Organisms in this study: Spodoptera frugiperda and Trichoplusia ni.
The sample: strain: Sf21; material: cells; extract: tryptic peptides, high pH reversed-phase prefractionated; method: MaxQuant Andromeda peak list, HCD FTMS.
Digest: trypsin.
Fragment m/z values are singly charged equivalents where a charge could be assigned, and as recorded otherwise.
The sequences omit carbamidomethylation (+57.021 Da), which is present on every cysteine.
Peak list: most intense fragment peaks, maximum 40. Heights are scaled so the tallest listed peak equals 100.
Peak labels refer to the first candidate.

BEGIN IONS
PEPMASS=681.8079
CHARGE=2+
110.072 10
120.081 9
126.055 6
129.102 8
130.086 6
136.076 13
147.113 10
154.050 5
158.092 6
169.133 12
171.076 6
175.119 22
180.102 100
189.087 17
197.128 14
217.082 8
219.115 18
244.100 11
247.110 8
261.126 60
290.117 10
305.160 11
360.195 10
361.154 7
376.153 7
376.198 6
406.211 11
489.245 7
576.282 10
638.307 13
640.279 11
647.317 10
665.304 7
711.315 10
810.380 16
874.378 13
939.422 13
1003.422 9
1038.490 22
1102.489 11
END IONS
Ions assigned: 147.113 [y1] | 406.211 [y3] | 640.279 [y5] | 711.315 [y6] | 874.378 [y7] | 1003.422 [y8] | 1102.489 [y9] | 261.126 [b2] | 360.195 [b3] | 129.102 [y1-H2O] | 130.086 [y1-NH3] | 489.245 [y4-CH4SO] | 576.282 [y5-CH4SO] | 647.317 [y6-CH4SO] | 810.380 [y7-CH4SO] | 939.422 [y8-CH4SO] | 1038.490 [y9-CH4SO] | 197.128 [b2-CH4SO] | 376.153 [internal M[+15.9949]VE] | 136.076 [Y immonium]
Candidate: IM[+15.9949]VEYASM[+15.9949]CVK
Confidence in the match: 0.99
Modified residues: oxidation on M2 and oxidation on M8; Chemical formula: C57H95N13O19S3; Calculated mass: 1361.6029 Da; Matched intensity: 48%; Precursor neutral mass: 1361.601 Da; Order taken from the database: I1-M2, S7-M8, C9-V10